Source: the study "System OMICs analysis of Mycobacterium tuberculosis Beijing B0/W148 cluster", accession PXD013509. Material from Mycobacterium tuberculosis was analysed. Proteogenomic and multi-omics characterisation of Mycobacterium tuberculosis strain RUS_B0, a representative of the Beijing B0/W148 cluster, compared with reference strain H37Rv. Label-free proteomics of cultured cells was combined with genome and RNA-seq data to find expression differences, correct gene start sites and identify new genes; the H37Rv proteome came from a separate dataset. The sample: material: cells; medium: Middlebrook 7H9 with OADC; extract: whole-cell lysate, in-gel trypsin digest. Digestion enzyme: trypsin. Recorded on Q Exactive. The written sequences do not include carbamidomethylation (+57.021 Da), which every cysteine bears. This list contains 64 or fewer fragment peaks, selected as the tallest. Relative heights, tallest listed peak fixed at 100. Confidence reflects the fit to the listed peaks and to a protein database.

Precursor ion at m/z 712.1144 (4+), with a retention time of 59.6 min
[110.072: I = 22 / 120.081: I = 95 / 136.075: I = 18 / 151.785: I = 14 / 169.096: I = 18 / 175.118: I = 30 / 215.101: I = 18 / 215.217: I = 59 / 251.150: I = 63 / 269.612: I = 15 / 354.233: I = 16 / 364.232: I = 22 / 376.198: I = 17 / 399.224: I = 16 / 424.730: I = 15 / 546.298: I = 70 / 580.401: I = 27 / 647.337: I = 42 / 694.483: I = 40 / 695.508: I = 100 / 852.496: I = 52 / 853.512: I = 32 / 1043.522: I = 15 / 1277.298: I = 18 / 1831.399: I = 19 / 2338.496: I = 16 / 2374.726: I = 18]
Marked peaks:
- 175.118: y1
- 376.198: y3
- 546.298: y5
- 647.337: y6
- 251.150: b2
- 364.232: b3
- 169.096: internal AP
- 110.072: immonium H
- 120.081: immonium F
ID: LHLVGNDGIWEQHIAAPAEFTGLSNR [0.60] / another sequence or form [0.40]